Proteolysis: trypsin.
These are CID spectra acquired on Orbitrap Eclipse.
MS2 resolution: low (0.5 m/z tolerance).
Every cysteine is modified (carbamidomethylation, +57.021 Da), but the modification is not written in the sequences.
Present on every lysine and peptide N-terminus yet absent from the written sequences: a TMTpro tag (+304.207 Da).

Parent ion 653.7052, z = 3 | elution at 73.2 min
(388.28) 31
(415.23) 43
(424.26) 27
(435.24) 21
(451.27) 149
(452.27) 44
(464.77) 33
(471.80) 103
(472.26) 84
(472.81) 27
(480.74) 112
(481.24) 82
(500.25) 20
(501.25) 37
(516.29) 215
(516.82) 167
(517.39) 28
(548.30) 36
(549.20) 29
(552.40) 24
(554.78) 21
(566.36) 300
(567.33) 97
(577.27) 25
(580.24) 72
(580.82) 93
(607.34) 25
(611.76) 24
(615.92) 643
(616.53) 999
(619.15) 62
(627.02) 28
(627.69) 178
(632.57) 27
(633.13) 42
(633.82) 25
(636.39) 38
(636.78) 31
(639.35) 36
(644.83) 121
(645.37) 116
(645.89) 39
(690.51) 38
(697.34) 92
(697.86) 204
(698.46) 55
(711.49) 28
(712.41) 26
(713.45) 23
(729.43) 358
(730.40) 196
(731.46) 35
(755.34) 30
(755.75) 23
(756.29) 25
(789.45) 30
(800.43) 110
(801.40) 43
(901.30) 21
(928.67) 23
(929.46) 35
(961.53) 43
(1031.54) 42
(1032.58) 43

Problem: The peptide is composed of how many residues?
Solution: The peptide is 13 residues long.

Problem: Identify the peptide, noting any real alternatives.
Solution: AVAAETLAQAYDK
Posterior probability: 0.99
Also possible: none in contention

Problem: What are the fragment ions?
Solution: y1 = 451.27, y2 = 566.36, y3 = 729.43, y4 = 800.43, b7^2+ = 480.74, b8 = 1031.54, b8^2+ = 516.29, b9^2+ = 580.82, b10^2+ = 615.92, b11^2+ = 697.86, b7-H2O^2+ = 471.80, y1 isotope = 452.27, y2 isotope = 567.33, y3 isotope = 730.40, y4 isotope = 801.40

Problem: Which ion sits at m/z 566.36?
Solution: The signal at m/z 566.36 corresponds to y2, namely the last 2 residues (DK), charge 1+.